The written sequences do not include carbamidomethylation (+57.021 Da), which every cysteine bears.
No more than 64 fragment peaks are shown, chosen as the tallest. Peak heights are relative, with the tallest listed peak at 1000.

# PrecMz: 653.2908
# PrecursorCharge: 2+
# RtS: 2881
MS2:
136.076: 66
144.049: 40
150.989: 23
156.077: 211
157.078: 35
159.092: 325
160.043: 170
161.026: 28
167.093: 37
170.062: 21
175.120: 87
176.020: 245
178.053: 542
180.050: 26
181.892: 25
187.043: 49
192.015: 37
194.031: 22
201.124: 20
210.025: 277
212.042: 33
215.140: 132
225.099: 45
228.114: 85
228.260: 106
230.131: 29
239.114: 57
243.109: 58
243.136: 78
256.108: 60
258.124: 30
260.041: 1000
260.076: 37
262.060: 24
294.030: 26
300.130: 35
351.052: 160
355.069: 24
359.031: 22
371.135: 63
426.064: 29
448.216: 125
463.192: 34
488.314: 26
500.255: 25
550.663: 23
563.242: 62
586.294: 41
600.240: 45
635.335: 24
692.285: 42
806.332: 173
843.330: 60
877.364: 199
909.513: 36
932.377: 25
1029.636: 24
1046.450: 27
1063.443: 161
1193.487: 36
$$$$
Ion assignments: 175.120 = y1 | 448.216 = y4 | 563.242 = y5 | 692.285 = y6 | 806.332 = y7 | 877.364 = y8 | 1063.443 = y9 | 243.136 = b2 | 500.255 = b4 | 215.140 = a2 | 159.092 = W immonium
First choice: LEWANEDGTDR (99%)
Modifications: none; Calculated monoisotopic mass: 1304.5633 Da; Mass error: +2.9 ppm; Bond coverage: 7 of 10; Measured neutral mass: 1304.567 Da; Residues the ladder does not order: L1-E2, G8-D10

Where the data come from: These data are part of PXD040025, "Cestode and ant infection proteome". Sampled organism(s): Temnothorax nylanderi. Haemolymph in ammonium bicarbonate, reduced (DTT), alkylated (iodoacetamide), LysC/trypsin digested, C18 StageTip; nanoLC 50 cm C18, 90 min gradient, Orbitrap Exploris 480 Top20 DDA with HCD. Digestion enzyme: trypsin. Which fragmentation method? HCD.